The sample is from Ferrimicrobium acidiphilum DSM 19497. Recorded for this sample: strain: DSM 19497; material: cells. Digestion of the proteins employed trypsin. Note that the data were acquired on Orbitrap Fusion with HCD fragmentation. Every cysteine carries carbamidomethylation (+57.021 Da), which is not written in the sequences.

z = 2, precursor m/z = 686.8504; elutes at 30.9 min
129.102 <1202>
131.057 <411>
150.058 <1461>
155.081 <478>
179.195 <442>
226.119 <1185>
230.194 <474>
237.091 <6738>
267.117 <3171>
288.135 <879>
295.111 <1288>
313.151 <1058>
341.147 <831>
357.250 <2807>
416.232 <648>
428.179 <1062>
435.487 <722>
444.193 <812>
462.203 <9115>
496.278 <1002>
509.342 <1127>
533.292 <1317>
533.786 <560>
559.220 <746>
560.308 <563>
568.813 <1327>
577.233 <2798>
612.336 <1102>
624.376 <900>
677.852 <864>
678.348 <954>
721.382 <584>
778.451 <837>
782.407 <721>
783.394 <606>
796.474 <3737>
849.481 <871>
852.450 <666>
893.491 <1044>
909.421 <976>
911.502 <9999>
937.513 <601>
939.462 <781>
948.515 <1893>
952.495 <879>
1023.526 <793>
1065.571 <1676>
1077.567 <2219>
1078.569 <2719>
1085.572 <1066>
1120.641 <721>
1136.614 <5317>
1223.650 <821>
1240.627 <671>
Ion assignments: 150.058 is y1; 155.081 is int PG; 226.119 is int PGA; 237.091 is y2; 288.135 is b2; 313.151 is int PGAS; 341.147 is int DPGA; 416.232 is b3; 444.193 is y5-H2O; 462.203 is y5; 496.278 is int PVAID; 533.292 is b10^2; 559.220 is y6-H2O; 568.813 is b11^2; 577.233 is y6; 612.336 is b12^2; 677.852 is parent-H2O^2; 678.348 is parent-NH3^2; 778.451 is b7-H2O; 796.474 is b7; 893.491 is b8-H2O; 911.502 is b8; 939.462 is y10-H2O; 1065.571 is b10; 1085.572 is y11; 1136.614 is b11; 1223.650 is b12
Candidates:
#1 WTKPVAIDPGASM (0.99)
Elemental formula: C62H97N15O18S | Theoretical neutral mass: 1371.6857 Da | Precursor mass error: +0.4 ppm | Share of listed intensity explained: 66% | Bond coverage: 7 of 12 | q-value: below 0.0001 | Order taken from the database: W1-T2, P4-I7, P9-G10